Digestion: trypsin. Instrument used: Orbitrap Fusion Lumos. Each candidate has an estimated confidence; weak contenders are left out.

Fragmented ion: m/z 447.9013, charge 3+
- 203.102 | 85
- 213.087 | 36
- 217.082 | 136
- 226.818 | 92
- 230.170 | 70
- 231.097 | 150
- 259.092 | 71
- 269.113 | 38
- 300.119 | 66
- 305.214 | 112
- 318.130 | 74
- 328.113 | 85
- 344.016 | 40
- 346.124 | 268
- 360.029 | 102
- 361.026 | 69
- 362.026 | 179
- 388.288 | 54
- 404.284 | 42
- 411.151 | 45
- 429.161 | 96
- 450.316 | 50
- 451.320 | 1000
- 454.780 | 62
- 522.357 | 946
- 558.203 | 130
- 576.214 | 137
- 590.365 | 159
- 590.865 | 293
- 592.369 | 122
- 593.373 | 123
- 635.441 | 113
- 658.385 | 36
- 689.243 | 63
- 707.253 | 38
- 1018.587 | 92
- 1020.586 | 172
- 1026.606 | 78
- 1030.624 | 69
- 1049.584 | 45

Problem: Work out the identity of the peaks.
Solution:
451.320	y1
522.357	y2
635.441	y3
231.097	b2
318.130	b3
576.214	b5
707.253	b6
213.087	b2-H2O
300.119	b3-H2O
429.161	b4-H2O
558.203	b5-H2O
689.243	b6-H2O
203.102	a2
217.082	internal ES
259.092	internal EE
328.113	internal ESE-H2O
346.124	internal ESE
305.214	intact tag

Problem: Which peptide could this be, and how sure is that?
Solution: TESEEMLAK[TMTpro]
Match probability: 99%